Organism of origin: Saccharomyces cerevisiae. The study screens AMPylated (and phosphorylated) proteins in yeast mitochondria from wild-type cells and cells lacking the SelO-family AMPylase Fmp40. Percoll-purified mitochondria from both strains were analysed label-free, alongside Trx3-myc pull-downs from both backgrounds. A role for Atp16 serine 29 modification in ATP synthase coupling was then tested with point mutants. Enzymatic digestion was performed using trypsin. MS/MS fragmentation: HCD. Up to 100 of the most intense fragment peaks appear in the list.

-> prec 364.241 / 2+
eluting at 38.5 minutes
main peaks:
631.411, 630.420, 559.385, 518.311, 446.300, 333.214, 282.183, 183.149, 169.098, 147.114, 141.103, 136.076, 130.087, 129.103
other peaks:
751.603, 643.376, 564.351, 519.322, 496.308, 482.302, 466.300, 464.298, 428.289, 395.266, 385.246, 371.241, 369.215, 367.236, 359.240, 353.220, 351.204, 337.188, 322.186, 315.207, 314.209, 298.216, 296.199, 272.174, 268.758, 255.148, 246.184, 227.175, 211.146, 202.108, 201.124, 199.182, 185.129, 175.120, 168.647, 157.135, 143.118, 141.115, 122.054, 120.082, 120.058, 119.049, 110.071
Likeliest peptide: PAILSVK (very strong)
PTMs: none
Chemical formula: C34H62N8O9
Monoisotopic mass: 726.4640 Da
From protein: Large ribosomal subunit protein uL2m (RML2, P32611)
Termini: one end was not made by the enzyme
Peak annotations: y1 147.114 | y2 246.184 | y3 333.214 | y4 446.300 | y5 559.385 | y6 630.420 | b2 169.098 | b3 282.183 | b4 395.266 | b5 482.302 | y1-H2O 129.103 | y1-NH3 130.087 | y3-H2O 315.207 | y4-H2O 428.289 | a2 141.103 | int(AI-CO) 157.135 | int(AI) 185.129 | int(IL-CO) 199.182 | int(LS) 201.124 | int(IL) 227.175 | int(ILS-H2O) 296.199 | int(AIL) 298.216 | int(ILS) 314.209 | int(AILS) 385.246